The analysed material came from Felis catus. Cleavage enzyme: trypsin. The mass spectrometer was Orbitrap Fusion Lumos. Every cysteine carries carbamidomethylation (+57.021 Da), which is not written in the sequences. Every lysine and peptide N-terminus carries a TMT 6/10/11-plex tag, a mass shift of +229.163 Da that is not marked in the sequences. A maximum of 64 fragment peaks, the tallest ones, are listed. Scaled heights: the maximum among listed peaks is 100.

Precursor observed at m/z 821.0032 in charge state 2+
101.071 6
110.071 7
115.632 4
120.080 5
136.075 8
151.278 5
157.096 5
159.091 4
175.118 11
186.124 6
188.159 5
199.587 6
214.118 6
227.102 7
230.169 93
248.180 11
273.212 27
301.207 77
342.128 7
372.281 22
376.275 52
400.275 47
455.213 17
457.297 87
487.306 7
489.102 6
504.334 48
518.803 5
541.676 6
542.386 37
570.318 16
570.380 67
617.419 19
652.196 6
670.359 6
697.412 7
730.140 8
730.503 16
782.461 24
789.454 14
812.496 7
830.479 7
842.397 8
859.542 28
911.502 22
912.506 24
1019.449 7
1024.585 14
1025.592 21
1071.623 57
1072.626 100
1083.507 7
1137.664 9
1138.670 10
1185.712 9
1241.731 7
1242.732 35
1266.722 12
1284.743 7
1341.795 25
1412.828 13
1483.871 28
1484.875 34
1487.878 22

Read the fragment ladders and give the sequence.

Neutral precursor mass: 1639.992 Da, from m/z 821.0032 at charge 2+.

y ions, from the C-terminus, starting at water plus a proton (19.018):
y1 376.275: +357.257 = K(+229.16)
y2 504.334: +128.059 = Q
y3 617.419: +113.085 = L/I
y4 730.503: +113.084 = L/I
y5 859.542: +129.039 = E
y7 1071.623: +212.081 = a gap, perhaps D + P
y9 1241.731: +170.108 = a gap, perhaps A + V, or G + L/I
Difference between MH+ and the last y ion: 399.27 = a gap, perhaps A + V, or G + L/I, after taking off the terminal +229.16

For the b series, read from the N-terminus and start from a proton (1.007):
b1 301.207: +300.200 = A with the terminal +229.16
b2 400.275: +99.068 = V
b3 457.297: +57.022 = G
b4 570.380: +113.083 = L/I
b6 782.461: +212.081 = a gap, perhaps D + P
b7 911.502: +129.041 = E
b8 1024.585: +113.083 = L/I
b9 1137.664: +113.079 = L/I
Delta (MH+ - H2O - last b): 485.32 = a gap, perhaps K(+229.16) + Q

From these steps alone: AVGL<212.081>ELLQK. Read L as L or I.

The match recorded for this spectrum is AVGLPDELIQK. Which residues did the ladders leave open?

PD weighs 212.080, for the gap of 212.081.
The peptide's calculated mass is 1639.991 Da.

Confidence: 0.99
Annotation: 376.28: y1, 504.33: y2, 617.42: y3, 730.50: y4, 859.54: y5, 1071.62: y7, 1241.73: y9, 301.21: b1, 400.28: b2, 457.30: b3, 570.38: b4, 782.46: b6, 911.50: b7, 1024.59: b8, 1137.66: b9, 487.31: y2-17, 273.21: a1, 372.28: a2, 542.39: a4, 812.50: prec-17^2, 157.10: internal-VG, 342.13: internal-PDE, 455.21: internal-LPDE, 101.07: imm Q, 230.17: whole tag, 912.51: b7+i, 1138.67: b9+i